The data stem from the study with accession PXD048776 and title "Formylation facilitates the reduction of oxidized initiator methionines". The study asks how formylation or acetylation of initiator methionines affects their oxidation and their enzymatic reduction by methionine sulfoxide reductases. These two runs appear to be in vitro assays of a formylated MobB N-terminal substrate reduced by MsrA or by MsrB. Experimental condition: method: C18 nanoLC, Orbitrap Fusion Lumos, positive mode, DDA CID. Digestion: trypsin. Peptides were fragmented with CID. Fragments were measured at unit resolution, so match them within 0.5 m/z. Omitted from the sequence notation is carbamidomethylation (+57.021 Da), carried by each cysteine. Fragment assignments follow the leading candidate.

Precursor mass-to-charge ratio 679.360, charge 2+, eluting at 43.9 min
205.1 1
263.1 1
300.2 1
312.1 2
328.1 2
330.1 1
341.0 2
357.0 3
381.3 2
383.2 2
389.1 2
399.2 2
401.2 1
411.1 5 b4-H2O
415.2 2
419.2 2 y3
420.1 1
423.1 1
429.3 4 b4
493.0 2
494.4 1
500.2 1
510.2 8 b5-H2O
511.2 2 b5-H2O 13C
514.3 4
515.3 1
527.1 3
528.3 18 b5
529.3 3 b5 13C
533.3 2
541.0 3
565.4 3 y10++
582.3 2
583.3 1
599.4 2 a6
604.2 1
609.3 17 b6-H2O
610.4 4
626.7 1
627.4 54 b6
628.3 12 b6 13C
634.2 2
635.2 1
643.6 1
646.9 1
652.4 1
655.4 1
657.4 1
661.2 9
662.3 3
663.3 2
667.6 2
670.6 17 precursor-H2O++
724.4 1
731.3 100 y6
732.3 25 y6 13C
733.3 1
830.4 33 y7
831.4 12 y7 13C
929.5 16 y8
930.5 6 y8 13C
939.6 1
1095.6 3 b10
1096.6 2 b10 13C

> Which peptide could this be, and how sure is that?
LDTVVVPTNRPM[Oxidation]
Confidence: high, 99%
Competing matches: none in contention